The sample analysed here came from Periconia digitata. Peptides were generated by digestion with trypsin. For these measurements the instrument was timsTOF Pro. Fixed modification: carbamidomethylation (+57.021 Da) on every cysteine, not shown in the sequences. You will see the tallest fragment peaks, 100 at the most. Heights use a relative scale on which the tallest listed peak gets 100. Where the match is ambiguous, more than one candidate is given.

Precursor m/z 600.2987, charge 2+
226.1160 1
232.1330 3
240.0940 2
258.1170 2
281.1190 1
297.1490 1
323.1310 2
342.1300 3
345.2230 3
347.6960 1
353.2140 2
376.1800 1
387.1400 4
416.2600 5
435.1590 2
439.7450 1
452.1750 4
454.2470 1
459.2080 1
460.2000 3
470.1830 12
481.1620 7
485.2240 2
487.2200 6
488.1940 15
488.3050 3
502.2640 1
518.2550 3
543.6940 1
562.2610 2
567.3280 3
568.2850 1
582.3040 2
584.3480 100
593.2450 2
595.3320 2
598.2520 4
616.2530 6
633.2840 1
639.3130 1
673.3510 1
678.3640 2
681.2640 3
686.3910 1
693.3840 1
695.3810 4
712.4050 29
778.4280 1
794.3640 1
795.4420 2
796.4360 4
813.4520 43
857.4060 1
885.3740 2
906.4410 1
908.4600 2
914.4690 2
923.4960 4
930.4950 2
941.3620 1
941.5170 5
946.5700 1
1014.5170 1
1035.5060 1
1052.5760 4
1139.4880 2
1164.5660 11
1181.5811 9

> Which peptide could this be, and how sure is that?
(+42.01)-SEQTQPAALGR
Conf.: 99%

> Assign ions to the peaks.
226.1160 internal QP
345.2230 y3
353.2140 internal PAAL
416.2600 y4
460.2000 a4
470.1830 b4-H2O
488.1940 b4
584.3480 y6
616.2530 b5
695.3810 y7-NH3
712.4050 y7
795.4420 y8-H2O
813.4520 y8
923.4960 y9-H2O
941.5170 y9

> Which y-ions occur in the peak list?
y3, y4, y6, y7, y8 and y9.

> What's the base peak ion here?
The signal at m/z 584.3480 corresponds to y6, namely the last 6 residues (PAALGR), charge 1+.

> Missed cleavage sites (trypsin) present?
Zero.